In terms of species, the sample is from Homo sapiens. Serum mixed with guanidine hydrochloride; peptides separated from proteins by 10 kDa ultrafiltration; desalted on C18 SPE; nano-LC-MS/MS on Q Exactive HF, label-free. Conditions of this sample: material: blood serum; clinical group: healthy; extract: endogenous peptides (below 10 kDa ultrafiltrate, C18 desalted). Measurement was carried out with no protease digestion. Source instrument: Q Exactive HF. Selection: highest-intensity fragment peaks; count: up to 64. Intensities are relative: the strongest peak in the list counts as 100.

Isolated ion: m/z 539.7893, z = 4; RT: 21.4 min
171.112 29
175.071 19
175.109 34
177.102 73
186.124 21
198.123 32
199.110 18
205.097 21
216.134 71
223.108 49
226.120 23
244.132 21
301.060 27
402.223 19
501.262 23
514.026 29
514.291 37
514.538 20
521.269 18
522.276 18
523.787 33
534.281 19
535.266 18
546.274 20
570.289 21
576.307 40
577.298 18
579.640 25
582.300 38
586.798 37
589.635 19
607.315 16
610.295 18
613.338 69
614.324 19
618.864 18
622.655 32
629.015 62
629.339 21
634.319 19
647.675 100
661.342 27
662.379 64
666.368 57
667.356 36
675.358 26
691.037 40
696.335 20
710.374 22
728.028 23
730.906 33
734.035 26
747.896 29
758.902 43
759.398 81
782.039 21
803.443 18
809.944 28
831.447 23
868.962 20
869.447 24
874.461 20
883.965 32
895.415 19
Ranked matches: {"SKGFGGKYGIDKDKVDKSAVG": "fairly confident"}
PTMs: none; Explained intensity: 29%; Bonds covered: 8 of 20; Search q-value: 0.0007; Source protein: Src substrate cortactin (CTTN, Q14247); Taxon: Homo sapiens; Residues the ladder does not order: S1-K2, G3-F4, G5-K7, G9-D11, K12-K14, D16-A19, V20-G21
Peak labels: 175.109 y2, 576.307 y6, 675.358 y7, 523.787 y10(2+), 666.368 y13(2+), 747.896 y14(2+), 868.962 y17(2+), 579.640 y17(3+), 647.675 y19(3+), 216.134 b2, 661.342 b19(3+), 629.339 y12-17(2+), 803.443 y15-17(2+), 831.447 y16-18(2+), 198.123 b2-18, 199.110 b2-17